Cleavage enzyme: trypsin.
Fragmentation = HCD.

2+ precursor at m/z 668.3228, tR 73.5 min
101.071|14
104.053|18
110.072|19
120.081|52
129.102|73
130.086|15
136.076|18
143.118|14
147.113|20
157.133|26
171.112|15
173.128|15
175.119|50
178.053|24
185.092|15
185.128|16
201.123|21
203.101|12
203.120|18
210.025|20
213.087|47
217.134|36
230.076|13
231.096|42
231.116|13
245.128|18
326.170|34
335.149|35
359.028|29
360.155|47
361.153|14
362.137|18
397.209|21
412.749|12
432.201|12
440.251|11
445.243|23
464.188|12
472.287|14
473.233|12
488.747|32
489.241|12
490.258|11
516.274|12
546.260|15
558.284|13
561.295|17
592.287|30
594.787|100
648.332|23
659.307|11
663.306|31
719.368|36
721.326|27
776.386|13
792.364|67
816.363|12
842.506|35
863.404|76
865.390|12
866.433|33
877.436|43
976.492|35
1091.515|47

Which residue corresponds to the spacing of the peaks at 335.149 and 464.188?
Gap: 129.039 | Match: glutamate (E) | Residue mass: 129.043

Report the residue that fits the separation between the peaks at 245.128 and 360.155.
Gap of 115.027 observed, consistent with residue mass 115.027 for aspartate (D).

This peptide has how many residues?
Its length is 11 residues.

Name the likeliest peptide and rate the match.
FPDLAAEKEC(+57.02)R
P(correct): 99%
Other contenders: none in contention

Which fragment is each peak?
175.12 = y1, 335.15 = y2, 464.19 = y3, 592.29 = y4, 721.33 = y5, 792.36 = y6, 863.40 = y7, 432.20 = y7(2+), 976.49 = y8, 488.75 = y8(2+), 1091.52 = y9, 546.26 = y9(2+), 594.79 = y10(2+), 245.13 = b2, 360.16 = b3, 473.23 = b4, 217.13 = a2, 445.24 = a4, 157.13 = LA-28 internal, 185.09 = PD-28 internal, 185.13 = LA internal, 213.09 = PD internal, 326.17 = PDL internal, 397.21 = PDLA internal, 120.08 = immonium F

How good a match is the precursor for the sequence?
The m/z should be 668.3217 in theory, so the error is +1.6 ppm.

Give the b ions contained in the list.
b2, b3 and b4.